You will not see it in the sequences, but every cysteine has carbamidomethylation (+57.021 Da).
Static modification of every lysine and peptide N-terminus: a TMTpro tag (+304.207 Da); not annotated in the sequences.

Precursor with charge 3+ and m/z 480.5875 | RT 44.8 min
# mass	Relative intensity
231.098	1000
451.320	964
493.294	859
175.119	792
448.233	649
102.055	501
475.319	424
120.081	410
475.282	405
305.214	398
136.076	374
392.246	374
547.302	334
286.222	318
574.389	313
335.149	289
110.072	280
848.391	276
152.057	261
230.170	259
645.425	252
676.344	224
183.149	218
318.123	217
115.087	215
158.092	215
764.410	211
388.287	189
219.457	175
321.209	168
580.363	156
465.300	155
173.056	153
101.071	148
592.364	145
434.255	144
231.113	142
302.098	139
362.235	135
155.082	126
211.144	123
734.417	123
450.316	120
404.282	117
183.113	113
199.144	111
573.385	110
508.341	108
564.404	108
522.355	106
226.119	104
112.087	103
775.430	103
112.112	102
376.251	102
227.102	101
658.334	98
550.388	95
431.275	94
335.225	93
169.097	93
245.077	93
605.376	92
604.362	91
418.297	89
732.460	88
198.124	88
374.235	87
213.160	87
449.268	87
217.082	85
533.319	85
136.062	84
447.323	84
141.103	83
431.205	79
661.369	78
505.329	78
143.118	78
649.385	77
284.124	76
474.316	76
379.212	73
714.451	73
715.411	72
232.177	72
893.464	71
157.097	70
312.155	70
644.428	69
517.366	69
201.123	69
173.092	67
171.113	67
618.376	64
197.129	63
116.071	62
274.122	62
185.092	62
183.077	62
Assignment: STVGDEVLCR
Probability correct: 0.99
Molecular formula: C53[13C]7H103N15[15N]2O21S
Calculated mass: 1438.7411 Da
Intensity explained: 36%
Backbone bonds with an ion: 9 of 9
Order taken from the database: none
Peak identities:
102.06 → imm E
112.09 → imm R-NH3
158.09 → y1-NH3
175.12 → y1
302.10 → int(GDE)
305.21 → intact tag
318.12 → y2-NH3
335.15 → y2
392.25 → b1
431.21 → y3-NH3
448.23 → y3
465.30 → a2
475.28 → b2-H2O
493.29 → b2
547.30 → y4
592.36 → b3
649.39 → b4
658.33 → y5-H2O
676.34 → y5
764.41 → b5
848.39 → y7

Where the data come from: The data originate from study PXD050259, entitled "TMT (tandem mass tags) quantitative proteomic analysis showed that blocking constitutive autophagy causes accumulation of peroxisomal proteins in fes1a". Organism of origin: Arabidopsis thaliana. Sample details: material: seedlings; medium: MS solid medium. Protein digestion was performed with trypsin. Spectra were recorded on Q Exactive HF using HCD fragmentation.